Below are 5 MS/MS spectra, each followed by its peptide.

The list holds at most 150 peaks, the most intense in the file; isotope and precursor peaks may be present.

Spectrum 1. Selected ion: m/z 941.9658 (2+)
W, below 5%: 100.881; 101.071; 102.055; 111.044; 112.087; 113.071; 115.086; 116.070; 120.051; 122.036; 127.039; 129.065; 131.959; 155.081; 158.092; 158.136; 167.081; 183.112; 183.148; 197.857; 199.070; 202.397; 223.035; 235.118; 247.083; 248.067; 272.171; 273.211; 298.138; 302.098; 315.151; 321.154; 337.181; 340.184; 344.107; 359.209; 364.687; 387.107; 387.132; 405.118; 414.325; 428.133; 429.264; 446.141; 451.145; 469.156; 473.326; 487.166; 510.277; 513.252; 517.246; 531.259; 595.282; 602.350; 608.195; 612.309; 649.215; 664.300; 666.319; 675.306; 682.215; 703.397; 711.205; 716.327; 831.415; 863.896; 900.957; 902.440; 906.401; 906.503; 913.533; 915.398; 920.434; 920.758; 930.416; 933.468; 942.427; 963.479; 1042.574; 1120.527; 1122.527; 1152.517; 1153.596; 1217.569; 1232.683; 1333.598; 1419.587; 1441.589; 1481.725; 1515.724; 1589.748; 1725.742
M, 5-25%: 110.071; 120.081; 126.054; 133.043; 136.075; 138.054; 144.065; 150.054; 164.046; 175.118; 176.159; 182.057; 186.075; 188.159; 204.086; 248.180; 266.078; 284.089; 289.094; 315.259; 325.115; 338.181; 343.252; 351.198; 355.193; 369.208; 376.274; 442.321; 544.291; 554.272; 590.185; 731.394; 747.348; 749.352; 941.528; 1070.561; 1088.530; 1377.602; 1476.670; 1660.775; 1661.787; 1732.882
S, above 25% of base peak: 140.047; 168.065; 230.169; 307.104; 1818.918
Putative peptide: (+229.16)-LVC(+57.02)EPIEM(+15.99)AQEYR (highly likely, 90%)
Calculated mass: 1881.9168 Da
Explained intensity: 23%
Residues whose order the peaks leave open: P5-E7, Q10-E11
Identified fragments: imm. Q 101.071 | imm. E 102.055 | imm. R-NH3 112.087 | imm. C(cam) 133.043 | imm. Y 136.075 | y1-NH3 158.092 | y1 175.118 | cleaved tag 230.169 | a1 315.259 | y2-NH3 321.154 | y2 338.181 | b1 343.252 | a2 414.325 | b2 442.321 | y4 595.282 | b3 602.350 | y5 666.319 | a4 703.397 | b4 731.394 | y6-CH4SO 749.352 | a7 1042.574 | b7 1070.561 | y9-CH4SO 1088.530 | y9 1152.517 | y10-CH4SO 1217.569 | y11-CH4SO 1377.602 | y11 1441.589 | y12-CH4SO 1476.670

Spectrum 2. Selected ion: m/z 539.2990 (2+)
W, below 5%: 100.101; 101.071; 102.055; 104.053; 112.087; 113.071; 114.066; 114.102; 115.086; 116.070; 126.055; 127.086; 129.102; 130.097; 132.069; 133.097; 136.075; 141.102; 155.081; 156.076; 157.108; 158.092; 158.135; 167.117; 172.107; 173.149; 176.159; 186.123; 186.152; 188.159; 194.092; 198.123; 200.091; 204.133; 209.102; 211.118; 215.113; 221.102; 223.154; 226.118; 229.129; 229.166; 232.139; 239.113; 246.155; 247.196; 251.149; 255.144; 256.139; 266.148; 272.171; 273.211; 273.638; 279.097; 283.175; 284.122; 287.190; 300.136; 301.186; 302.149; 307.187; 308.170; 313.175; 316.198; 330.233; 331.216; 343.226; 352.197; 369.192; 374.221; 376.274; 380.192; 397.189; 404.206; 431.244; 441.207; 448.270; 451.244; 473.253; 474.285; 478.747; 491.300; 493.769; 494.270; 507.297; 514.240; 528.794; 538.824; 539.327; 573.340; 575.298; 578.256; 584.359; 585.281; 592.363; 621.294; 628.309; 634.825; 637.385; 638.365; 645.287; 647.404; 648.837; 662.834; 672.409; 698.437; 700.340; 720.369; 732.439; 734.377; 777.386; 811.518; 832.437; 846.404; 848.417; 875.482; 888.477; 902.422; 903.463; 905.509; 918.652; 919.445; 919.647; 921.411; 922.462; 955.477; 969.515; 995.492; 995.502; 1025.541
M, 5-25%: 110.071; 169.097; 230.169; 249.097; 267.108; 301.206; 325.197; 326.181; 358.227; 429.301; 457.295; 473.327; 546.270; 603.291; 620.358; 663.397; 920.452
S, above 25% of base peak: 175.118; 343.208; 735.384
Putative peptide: (+229.16)-AGVYDPAR (almost certain, 99%)
Calculated mass: 1076.5817 Da
Explained intensity: 70%
Species: Nematostella vectensis
Residues whose order the peaks leave open: none
Identified fragments: imm. R-NH3 112.087 | imm. Y 136.075 | PA-CO internal 141.102 | y1-H2O 157.108 | y1-NH3 158.092 | PA internal 169.097 | y1 175.118 | y2-NH3 229.129 | cleaved tag 230.169 | y2 246.155 | a1 273.211 | YD internal 279.097 | DPA internal 284.122 | b1 301.206 | y5-H2O 2+ 302.149 | y3-H2O 325.197 | y3-NH3 326.181 | a2 330.233 | y3 343.208 | b2 358.227 | y7-H2O 2+ 380.192 | a3 429.301 | y4-NH3 441.207 | b3 457.295 | a4 592.363 | y5-H2O 603.291 | b4 620.358 | y5 621.294 | y6 720.369 | b5 735.384 | y7 777.386 | b6 832.437

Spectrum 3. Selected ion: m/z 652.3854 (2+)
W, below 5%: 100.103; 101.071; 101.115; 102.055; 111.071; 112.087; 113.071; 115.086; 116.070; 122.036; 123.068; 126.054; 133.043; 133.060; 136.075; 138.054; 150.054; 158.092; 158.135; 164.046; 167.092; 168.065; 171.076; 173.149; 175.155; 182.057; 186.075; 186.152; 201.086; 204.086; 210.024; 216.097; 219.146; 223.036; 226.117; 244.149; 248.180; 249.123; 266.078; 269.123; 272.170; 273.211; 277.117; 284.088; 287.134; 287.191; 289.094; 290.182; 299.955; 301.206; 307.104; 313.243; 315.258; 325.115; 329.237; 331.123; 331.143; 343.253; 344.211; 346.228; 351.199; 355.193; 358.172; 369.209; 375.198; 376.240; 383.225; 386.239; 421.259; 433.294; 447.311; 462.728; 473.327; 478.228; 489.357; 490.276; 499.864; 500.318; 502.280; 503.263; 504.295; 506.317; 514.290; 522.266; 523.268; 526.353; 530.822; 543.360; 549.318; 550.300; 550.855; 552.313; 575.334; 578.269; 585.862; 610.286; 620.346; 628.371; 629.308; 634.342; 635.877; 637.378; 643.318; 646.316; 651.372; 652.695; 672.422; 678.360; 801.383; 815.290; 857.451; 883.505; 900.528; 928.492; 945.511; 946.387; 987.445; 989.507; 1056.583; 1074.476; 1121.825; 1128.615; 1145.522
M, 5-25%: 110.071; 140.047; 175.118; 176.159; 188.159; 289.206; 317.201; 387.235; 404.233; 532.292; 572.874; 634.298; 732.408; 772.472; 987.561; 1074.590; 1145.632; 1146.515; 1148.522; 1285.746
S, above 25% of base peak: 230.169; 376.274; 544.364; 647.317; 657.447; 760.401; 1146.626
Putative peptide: (+229.16)-SSQDIPAK(+229.16) (almost certain, 99%)
Calculated mass: 1302.7549 Da
Explained intensity: 53%
Species: Nematostella vectensis
Residues whose order the peaks leave open: none
Identified fragments: imm. Q 101.071 | SQ internal 216.097 | cleaved tag 230.169 | a1 289.206 | b1 317.201 | SQD internal 331.123 | a2 376.240 | y1 376.274 | b2 404.233 | y2 447.311 | a3 504.295 | y3-H2O 526.353 | b3 532.292 | y3 544.364 | b4-H2O 629.308 | b4 647.317 | y4 657.447 | a5 732.408 | b5 760.401 | y5 772.472 | b6 857.451 | y6-NH3 883.505 | y6 900.528 | b7 928.492 | y7 987.561

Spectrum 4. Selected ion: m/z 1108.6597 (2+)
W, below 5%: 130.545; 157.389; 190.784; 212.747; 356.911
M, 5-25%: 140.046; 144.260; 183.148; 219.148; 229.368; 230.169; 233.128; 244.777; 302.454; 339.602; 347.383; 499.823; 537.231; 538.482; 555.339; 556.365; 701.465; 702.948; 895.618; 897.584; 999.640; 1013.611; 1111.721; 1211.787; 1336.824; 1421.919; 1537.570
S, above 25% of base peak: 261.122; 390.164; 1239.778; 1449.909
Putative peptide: (+229.16)-NK(+229.16)PVTLQPIPYEFVI (highly likely, 90%)
Calculated mass: 2215.3022 Da
Explained intensity: 55%
Species: Nematostella vectensis
Residues whose order the peaks leave open: N1-K2, P3-V4, T5-L6, P10-I15
Identified fragments: cleaved tag 230.169 | PYE internal 390.164 | PYEF internal 537.231 | b2 701.465 | b4 897.584 | b6 1111.721 | b7 1239.778 | b8 1336.824 | a9 1421.919 | b9 1449.909

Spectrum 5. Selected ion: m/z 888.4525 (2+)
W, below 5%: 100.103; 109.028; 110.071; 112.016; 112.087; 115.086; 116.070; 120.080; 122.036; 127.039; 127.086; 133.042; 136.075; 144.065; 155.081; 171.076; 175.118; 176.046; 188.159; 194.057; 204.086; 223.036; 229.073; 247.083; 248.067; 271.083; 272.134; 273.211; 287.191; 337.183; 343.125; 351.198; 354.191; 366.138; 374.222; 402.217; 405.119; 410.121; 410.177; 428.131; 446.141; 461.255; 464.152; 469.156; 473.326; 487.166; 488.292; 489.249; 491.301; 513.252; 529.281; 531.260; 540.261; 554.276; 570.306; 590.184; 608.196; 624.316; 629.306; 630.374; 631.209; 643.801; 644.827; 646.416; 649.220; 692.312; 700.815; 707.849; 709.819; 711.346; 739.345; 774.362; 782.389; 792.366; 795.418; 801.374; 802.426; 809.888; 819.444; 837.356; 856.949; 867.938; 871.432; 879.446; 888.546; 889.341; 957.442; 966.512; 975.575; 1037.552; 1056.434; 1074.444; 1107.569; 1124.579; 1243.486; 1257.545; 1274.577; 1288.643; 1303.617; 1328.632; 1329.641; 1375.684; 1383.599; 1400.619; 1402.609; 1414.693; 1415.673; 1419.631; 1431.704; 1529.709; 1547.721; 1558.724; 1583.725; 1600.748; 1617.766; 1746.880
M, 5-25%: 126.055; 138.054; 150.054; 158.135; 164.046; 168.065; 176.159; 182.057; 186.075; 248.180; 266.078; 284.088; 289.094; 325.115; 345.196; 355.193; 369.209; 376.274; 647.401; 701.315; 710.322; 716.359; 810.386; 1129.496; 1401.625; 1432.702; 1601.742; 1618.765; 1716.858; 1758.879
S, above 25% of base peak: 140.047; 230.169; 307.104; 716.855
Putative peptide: (+229.16)-DGSYSAFGDRDK(+229.16) (almost certain, 99%)
Calculated mass: 1774.8892 Da
Explained intensity: 19%
Residues whose order the peaks leave open: G8-D9
Identified fragments: imm. R-NH3 112.087 | imm. F 120.080 | imm. Y 136.075 | cleaved tag 230.169 | b1 345.196 | a2 374.222 | y1 376.274 | b2 402.217 | a3 461.255 | b3 489.249 | y2 491.301 | y3-NH3 630.374 | y3 647.401 | b11 2+ 700.815 | a5 711.346 | y11 2+ 716.359 | b5 739.345 | a6 782.389 | b6-H2O 792.366 | y5-NH3 802.426 | b6 810.386 | y5 819.444 | precursor-H2O 2+ 879.446 | b7 957.442 | y6 966.512 | y7 1037.552 | y8-NH3 1107.569 | y8 1124.579 | b9 1129.496 | b11-NH3 1383.599 | b11 1400.619 | y11 1431.704

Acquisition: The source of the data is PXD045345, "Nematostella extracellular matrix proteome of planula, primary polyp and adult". Sampled organism(s): Nematostella vectensis. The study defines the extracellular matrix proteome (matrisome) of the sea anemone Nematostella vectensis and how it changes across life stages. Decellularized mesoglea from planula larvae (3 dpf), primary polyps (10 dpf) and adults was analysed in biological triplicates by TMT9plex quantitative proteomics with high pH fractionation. Mesoglea decellularized with N-lauryl-sarcosinate and water washes; proteins solubilized in 1 M DTT at 90 °C, TCA precipitated, SP3 trypsin digestion, TMT10plex labelling pooled as TMT9plex, offline high pH RP fractionation, LC-MS/MS on Q Exactive. The digestion used trypsin. Tandem mass spectra were obtained on Q Exactive.